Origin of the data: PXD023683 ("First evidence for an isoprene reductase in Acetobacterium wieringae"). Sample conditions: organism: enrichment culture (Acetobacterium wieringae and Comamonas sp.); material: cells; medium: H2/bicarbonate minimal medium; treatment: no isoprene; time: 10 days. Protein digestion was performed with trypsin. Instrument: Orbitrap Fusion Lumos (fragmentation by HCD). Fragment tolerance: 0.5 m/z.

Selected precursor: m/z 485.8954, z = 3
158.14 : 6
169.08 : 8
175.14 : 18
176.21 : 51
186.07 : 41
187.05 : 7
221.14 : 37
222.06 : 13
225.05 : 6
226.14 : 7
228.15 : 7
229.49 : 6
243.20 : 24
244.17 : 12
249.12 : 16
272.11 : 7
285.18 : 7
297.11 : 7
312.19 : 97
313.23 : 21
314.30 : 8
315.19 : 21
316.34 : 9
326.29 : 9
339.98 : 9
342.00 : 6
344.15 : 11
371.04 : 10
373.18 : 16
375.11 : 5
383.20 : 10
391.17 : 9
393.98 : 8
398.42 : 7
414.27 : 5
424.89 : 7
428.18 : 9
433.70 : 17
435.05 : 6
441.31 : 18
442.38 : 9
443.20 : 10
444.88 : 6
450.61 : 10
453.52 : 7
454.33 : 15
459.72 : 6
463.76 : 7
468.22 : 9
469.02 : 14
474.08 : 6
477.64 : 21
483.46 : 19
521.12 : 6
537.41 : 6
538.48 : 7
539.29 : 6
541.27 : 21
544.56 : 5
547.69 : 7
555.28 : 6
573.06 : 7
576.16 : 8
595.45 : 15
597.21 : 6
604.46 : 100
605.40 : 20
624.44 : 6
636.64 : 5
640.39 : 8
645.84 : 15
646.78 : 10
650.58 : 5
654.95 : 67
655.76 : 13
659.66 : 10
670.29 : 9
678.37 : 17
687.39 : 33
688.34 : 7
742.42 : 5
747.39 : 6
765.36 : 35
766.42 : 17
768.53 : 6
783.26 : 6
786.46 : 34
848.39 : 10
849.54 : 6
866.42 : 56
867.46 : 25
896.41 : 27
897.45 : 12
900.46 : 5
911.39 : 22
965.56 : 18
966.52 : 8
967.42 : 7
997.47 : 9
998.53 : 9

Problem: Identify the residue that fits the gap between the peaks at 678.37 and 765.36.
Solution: That is a gap of 86.99, so it matches serine (S) (residue mass 87.03).

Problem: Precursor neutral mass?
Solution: It is 1454.664 Da, since (m/z − 1.00728) × 3 gives that value.

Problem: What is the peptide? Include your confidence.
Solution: FTGGQVTSHNDHR
Confidence in the match: 99%

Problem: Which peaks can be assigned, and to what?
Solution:
ion	m/z
y1	175.14
y2	312.19
y4	541.27
y5	678.37
y6	765.36
y6++	383.20
y7	866.42
y7++	433.70
y8	965.56
y8++	483.46
y11++	604.46
y12++	654.95
b2	249.12
y1-NH3	158.14
y6-H2O	747.39
a2	221.14
y6 isotope	766.42
y7 isotope	867.46
y8 isotope	966.52